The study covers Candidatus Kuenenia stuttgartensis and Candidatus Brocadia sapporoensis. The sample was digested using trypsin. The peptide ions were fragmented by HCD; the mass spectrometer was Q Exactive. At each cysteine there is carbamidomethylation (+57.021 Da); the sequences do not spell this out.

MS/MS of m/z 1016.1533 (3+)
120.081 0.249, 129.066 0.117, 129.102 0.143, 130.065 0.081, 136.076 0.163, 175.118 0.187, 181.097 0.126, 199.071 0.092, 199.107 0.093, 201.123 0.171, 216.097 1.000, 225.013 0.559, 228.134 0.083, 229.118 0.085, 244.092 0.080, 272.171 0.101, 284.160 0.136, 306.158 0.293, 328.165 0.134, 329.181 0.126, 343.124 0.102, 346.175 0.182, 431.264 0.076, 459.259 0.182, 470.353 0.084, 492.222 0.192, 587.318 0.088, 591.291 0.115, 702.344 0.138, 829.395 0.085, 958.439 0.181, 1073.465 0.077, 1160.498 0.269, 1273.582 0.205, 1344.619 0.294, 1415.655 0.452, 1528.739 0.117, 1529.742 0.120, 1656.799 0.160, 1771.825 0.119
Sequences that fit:
* TNIDSGTPTFIQDGAIAALSDETHVGEMR (very strong)
Modifications: none
Molecular formula: C128H204N36O48S
Matched intensity: 80%
Bond coverage: 16 of 28
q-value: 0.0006
Measured neutral mass: 3045.438 Da
Residues whose order the peaks leave open: T1-N2, D4-Q12, G14-A15, T23-H24, G26-E27
Ions assigned:
ion	m/z
imm. F	120.081
internal GA	129.066
y1	175.118
internal TP-H2O	181.097
b2-NH3	199.071
internal TP	199.107
internal LS	201.123
b2	216.097
internal NI	228.134
internal ID	229.118
internal QD	244.092
y2	306.158
internal PTF-H2O	328.165
b3	329.181
internal PTF	346.175
internal PTFI	459.259
y4	492.222
internal PTFIQ	587.318
y5	591.291
internal PTFIQD	702.344
y7	829.395
y8	958.439
y9	1073.465
y10	1160.498
y11	1273.582
y12	1344.619
y13	1415.655
y14	1528.739
y14 isotope	1529.742
y16	1656.799
y17	1771.825